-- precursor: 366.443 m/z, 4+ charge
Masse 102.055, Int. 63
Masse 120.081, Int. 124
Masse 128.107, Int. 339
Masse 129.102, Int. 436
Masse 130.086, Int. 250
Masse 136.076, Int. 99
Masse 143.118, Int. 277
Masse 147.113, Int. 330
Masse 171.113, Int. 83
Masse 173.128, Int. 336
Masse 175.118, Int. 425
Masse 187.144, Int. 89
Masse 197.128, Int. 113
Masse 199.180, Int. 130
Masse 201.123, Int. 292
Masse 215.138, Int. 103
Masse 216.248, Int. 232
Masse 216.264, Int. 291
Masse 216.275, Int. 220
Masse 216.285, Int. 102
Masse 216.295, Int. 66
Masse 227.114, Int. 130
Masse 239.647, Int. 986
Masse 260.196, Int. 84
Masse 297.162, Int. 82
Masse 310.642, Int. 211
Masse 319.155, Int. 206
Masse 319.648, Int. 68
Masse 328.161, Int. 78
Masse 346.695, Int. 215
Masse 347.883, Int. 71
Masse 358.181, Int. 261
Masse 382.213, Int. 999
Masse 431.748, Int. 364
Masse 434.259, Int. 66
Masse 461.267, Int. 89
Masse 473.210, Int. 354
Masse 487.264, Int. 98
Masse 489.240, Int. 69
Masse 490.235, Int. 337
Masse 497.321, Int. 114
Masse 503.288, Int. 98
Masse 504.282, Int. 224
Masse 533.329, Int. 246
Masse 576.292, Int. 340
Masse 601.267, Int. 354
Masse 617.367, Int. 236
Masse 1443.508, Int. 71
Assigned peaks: F immonium 120.08, VA-CO internal 143.12, VA internal 171.11, y1 175.12, b2-NH3 227.11, y3++ 239.65, y4++ 297.16, y5++ 346.70, b3 358.18, y6++ 382.21, y7++ 431.75, b4 473.21, y8-NH3++ 487.26, y4-NH3 576.29, b5 601.27
Top candidate: SRNDQVAVDFRR
Match confidence: 0.99
Elemental formula: C60H99N23O20
Explained intensity: 47%
Bond coverage: 8 of 11
Neutral mass: 1461.743 Da

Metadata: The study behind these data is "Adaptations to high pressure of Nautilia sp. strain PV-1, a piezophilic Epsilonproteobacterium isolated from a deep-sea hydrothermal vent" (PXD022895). Source species: Nautilia sp. PV-1. The peptides result from digestion with trypsin. Mass spectrometer: Q Exactive HF.